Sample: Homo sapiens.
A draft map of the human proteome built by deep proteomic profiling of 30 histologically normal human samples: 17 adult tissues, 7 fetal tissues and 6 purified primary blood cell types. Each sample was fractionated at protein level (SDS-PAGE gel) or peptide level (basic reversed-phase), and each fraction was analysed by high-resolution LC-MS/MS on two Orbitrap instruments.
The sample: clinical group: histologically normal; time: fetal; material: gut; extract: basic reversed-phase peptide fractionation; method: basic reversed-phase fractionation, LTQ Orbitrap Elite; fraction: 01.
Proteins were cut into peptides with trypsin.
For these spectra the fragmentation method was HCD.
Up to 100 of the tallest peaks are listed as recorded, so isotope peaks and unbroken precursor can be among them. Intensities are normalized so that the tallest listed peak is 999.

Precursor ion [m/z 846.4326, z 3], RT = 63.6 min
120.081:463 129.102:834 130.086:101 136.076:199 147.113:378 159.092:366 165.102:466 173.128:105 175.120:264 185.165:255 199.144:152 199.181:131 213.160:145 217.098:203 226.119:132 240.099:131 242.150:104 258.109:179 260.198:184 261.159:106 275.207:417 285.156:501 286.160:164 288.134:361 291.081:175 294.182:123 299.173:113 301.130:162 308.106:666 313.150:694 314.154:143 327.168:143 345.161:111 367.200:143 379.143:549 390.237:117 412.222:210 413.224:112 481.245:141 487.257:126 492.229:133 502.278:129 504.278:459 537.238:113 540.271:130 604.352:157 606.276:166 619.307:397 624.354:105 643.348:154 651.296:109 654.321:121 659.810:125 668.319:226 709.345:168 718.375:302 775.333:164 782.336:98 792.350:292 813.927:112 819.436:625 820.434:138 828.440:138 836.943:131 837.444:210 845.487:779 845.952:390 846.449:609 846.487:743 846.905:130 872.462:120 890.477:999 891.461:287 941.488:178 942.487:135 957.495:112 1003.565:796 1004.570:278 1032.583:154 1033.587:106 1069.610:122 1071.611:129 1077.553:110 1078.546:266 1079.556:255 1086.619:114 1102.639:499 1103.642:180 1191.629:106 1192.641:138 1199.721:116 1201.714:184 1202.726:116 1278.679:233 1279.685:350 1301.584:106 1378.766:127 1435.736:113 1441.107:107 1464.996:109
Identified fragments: 120.081 imm(F), 129.102 y1-H2O, 130.086 y1-NH3, 147.113 y1, 159.092 imm(W), 275.207 y2, 299.173 internal ALN, 308.106 b2, 345.161 internal C(cam)AL, 379.143 b3, 390.237 y3, 487.257 y4-NH3, 492.229 b4, 502.278 y9++, 504.278 y4, 606.276 b5, 619.307 y5, 659.810 b11-NH3++, 668.319 b11++, 709.345 b12-NH3++, 718.375 y6, 775.333 b6-NH3, 792.350 b6, 819.436 y7, 820.434 y7 M+1, 872.462 y8-H2O, 890.477 y8, 957.495 y17-NH3++
Putative peptide: FC(cam)ALNWKEQSAVVLATVDNDKK at M+1
Est. probability: 90%
Other possibilities: none in contention
Modifications: carbamidomethylation on C2 | Precursor neutral mass: 2536.276 Da (M+1 peak)